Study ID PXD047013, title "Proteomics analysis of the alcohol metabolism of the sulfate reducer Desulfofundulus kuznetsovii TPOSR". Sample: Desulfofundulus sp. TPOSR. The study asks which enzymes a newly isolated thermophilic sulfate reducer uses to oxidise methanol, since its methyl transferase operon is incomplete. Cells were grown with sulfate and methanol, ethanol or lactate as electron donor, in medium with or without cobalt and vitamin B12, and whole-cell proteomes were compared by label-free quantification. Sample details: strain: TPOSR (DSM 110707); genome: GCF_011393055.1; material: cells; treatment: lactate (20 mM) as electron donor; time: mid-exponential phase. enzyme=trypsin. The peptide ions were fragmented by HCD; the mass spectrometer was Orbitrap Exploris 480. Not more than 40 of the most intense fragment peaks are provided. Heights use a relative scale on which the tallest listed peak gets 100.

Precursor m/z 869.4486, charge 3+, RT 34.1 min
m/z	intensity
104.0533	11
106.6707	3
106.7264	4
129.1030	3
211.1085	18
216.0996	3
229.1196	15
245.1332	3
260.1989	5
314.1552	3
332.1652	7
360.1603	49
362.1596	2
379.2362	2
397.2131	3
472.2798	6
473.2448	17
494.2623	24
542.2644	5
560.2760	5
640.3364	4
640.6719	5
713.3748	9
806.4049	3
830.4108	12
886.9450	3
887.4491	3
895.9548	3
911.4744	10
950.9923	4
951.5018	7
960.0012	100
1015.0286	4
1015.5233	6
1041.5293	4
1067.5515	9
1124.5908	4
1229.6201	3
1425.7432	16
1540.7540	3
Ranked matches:
* [Acetyl]-SVMLSQPPLADPVSQERQEPDLK (near certain, 99%)
PTMs: acetylation on the N-terminus | Molecular formula: C112H184N30O39S | Calculated monoisotopic mass: 2605.3058 Da | Mass error: +7.0 ppm | Backbone bonds with an ion: 12 of 22 | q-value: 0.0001 | Protein match: Methyl-viologen-reducing hydrogenase, delta subunit (SAMN02745219_00995, A0A1M6DTN6) | Observed mass: 2605.324 Da
Peak identities:
mz,ion
260.1989,y2
472.2798,y4
1229.6201,y10
1425.7432,y12
713.3748,y12^2+
1540.7540,y13
806.4049,y14^2+
911.4744,y16^2+
960.0012,y17^2+
1067.5515,y19^2+
229.1196,b2
360.1603,b3
473.2448,b4
560.2760,b5
129.1030,y1-H2O
950.9923,y17-H2O^2+
1015.0286,y18-H2O^2+
1015.5233,y18-NH3^2+
211.1085,b2-H2O
542.2644,b5-H2O
332.1652,a3
216.0996,SQ internal
245.1332,ML internal
379.2362,PPLA internal
397.2131,PLAD internal
494.2623,PPLAD internal
104.0533,imm M
951.5018,y17-H2O^2+ isotope